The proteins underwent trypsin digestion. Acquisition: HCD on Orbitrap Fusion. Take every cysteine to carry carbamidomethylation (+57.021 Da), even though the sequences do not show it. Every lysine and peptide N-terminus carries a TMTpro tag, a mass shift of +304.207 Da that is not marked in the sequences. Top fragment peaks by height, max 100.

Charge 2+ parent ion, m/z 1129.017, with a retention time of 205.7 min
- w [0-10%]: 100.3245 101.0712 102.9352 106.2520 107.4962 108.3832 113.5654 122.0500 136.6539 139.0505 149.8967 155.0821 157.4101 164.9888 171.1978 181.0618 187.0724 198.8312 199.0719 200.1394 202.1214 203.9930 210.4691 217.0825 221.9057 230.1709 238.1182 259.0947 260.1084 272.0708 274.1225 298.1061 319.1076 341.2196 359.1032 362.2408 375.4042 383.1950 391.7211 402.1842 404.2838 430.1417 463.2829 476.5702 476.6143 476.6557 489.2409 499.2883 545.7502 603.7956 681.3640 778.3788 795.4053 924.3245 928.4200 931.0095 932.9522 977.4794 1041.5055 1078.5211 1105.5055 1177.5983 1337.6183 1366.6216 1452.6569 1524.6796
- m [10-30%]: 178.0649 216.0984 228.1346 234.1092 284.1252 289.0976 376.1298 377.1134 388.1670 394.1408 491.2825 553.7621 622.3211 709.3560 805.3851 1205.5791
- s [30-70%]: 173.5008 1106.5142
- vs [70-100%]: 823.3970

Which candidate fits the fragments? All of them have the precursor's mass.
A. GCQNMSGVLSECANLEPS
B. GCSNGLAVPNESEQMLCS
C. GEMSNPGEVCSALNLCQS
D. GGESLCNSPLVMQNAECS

GEMSNPGEVCSALNLCQS, listed as C. Compare the matched b and y ions: 1 for A, 1 for B, 12 for C and 1 for D.

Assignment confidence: 0.99
Identified fragments:
mz,ion
101.07,immonium Q
155.08,internal PG
187.07,internal GE
200.14,internal LN-CO
216.10,y2-H2O+
217.08,y2-NH3+
228.13,internal LN
234.11,y2+
260.11,internal VC
274.12,internal LC
284.13,internal PGE
289.10,internal CQ
319.11,internal CSA
341.22,internal LNL
362.24,b1+
376.13,y3-H2O+
377.11,y3-NH3+
383.20,internal PGEV
388.17,internal NLC
394.14,y3+
402.18,internal LCQ
463.28,a2+
491.28,b2+
622.32,b3+
709.36,b4+
795.41,a5+
805.39,y7+
823.40,b5+
977.48,b7+
1078.52,a8+
1106.51,b8+
1205.58,b9+
1452.66,b11+